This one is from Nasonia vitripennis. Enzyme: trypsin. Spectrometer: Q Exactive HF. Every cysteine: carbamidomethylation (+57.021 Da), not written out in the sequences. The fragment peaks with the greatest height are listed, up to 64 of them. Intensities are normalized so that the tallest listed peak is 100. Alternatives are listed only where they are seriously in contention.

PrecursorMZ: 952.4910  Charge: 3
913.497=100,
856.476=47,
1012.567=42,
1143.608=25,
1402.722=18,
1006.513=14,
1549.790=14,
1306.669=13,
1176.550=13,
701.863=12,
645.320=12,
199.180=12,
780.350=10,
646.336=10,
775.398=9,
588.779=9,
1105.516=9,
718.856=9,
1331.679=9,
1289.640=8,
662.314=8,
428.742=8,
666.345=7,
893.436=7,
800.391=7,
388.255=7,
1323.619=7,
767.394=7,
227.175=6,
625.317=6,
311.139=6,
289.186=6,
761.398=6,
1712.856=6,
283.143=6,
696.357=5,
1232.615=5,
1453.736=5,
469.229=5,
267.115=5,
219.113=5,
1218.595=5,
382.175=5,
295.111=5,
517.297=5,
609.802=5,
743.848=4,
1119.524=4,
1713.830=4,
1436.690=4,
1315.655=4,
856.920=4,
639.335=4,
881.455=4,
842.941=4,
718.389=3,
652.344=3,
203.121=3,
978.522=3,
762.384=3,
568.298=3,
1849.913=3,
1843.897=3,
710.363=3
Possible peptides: {"ILN(+0.98)GELDHLPEVAFYMVGPIEEVAAK": 0.90}
Formula: C131H203N29O40S | Calculated monoisotopic mass: 2854.4463 Da | Precursor mass error: +1.7 ppm | Bonds covered: 15 of 25 | Protein: ATP synthase subunit beta (A0A7M6UFJ1) | Position in protein: 485-510 | Residues the ladder does not order: N3-H8, P10-E11, P19-I20, A24-K26
Peak identities: 199.18 is a2 | 219.11 is internal AF | 227.18 is b2 | 267.12 is internal YM-CO | 283.14 is internal FY-CO | 289.19 is y3 | 295.11 is internal YM | 311.14 is internal FY | 382.18 is internal AFY | 388.26 is y4 | 428.74 is y8++ | 469.23 is internal PIEE | 517.30 is y5 | 568.30 is internal PIEEV | 639.34 is internal PIEEVA | 645.32 is y12-NH3++ | 646.34 is y6 | 666.35 is b12++ | 701.86 is b13++ | 718.86 is y13-NH3++ | 775.40 is b14++ | 856.48 is y8 | 893.44 is b8 | 913.50 is y9 | 978.52 is a9 | 1006.51 is b9 | 1012.57 is y10 | 1143.61 is y11 | 1232.62 is b11 | 1289.64 is y12-NH3 | 1306.67 is y12 | 1331.68 is b12 | 1402.72 is b13 | 1453.74 is y13 | 1549.79 is b14 | 1712.86 is b15 | 1843.90 is b16